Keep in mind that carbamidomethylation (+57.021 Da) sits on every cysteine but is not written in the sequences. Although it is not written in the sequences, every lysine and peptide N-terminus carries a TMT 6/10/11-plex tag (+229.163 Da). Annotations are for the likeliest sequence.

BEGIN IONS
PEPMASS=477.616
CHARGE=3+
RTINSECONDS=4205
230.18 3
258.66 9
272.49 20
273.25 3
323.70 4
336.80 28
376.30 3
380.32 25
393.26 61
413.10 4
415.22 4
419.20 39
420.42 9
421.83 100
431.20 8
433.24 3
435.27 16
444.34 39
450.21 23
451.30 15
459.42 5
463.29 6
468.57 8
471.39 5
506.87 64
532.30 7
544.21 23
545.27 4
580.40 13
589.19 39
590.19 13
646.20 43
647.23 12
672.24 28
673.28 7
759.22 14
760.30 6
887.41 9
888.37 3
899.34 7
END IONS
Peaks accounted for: 419.20 y3 +FPR, 532.30 y4 +L, 589.19 y5 +G, 646.20 y6 +G, 323.70 y6++, 759.22 y7 +I, 380.32 y7++, 887.41 y8 +Q, 444.34 y8++, 431.20 b2 +NS, 672.24 b4 +IQ, 336.80 b4++, 393.26 b5++ +I, 421.83 b6++ +G, 899.34 b7 +G, 450.21 b7++, 506.87 b8++ +L, 580.40 b9++ +F, 544.21 b3 or y10++, 590.19 y5 13C, 647.23 y6 13C, 673.28 b4 13C, 760.30 y7 13C, 888.37 y8 13C
Peptide: NSIQIGGLFPR
Reliability: firm, 99%
Other contenders: none found
Mods: only the fixed ones; Share of listed intensity explained: 84%; Bond coverage: 8 of 10; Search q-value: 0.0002; Measured neutral mass: 1429.826 Da

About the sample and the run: Sampled organism(s): Mus musculus. Proteins were cut into peptides with trypsin. Fragmentation used: CID. The fragment scans are low resolution (about ±0.5 m/z).